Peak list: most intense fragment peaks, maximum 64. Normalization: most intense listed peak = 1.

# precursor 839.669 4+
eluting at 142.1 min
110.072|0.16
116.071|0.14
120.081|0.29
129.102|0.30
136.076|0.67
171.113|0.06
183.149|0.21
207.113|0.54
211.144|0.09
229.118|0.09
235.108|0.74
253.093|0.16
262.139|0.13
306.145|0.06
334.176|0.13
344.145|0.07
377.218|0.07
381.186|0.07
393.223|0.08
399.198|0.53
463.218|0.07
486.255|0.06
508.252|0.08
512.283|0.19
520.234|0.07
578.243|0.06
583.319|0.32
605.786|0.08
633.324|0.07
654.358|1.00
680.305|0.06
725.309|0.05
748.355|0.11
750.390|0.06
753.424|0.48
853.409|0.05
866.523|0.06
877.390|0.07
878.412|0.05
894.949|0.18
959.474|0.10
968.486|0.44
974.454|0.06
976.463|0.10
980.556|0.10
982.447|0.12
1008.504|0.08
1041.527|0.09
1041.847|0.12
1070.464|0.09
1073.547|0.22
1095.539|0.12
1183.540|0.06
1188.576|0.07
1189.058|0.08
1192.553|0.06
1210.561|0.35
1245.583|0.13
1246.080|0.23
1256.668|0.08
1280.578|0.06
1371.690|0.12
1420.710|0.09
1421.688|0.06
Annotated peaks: [(262.139, "y2 +DK"), (399.198, "y3 +H"), (512.283, "y4 +I"), (583.319, "y5 +A"), (654.358, "y6 +A"), (753.424, "y7 +V"), (377.218, "y7++"), (980.556, "y9 +NL"), (1256.668, "y11 +FE"), (1371.690, "y12 +D"), (750.390, "y13++ +K"), (894.949, "y16++ +GTM"), (968.486, "y17++ +F"), (1073.547, "y19++ +PI"), (235.108, "b2 +YA"), (334.176, "b3 +V"), (463.218, "b4 +E"), (578.243, "b5 +D"), (725.309, "b6 +F"), (853.409, "b7 +K"), (982.447, "b8 +E"), (1095.539, "b9 +I"), (1210.561, "b10 +D"), (605.786, "b10++"), (1420.710, "b12 +PI"), (1245.583, "b21++"), (129.102, "y1-H2O"), (381.186, "y3-H2O"), (959.474, "y17-H2O++"), (1192.553, "b10-H2O"), (207.113, "a2"), (171.113, "int AV"), (183.149, "int PI-CO"), (211.144, "int PI"), (229.118, "int VE"), (253.093, "int HD"), (306.145, "int FGT"), (344.145, "int VED"), (393.223, "int AAIH"), (486.255, "int KEID"), (110.072, "imm. H"), (120.081, "imm. F"), (136.076, "imm. Y"), (1246.080, "b21++ 13C")]
Assignment: YAVEDFKEIDPIFGTMKDFENLVAAIHDK (confident)
Cleavages seen: 22 of 28; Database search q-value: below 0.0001; Species: Mus musculus; Order taken from the database: Y1-A2, P11-I12, G14-M16, F19-E20, D28-K29

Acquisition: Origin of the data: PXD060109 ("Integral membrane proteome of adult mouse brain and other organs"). Sample organism: Mus musculus. The sample: genotype: wild type; material: kidney; extract: integral membrane fraction (carbonate-extracted); time: adult. The peptides come from proteins digested with trypsin.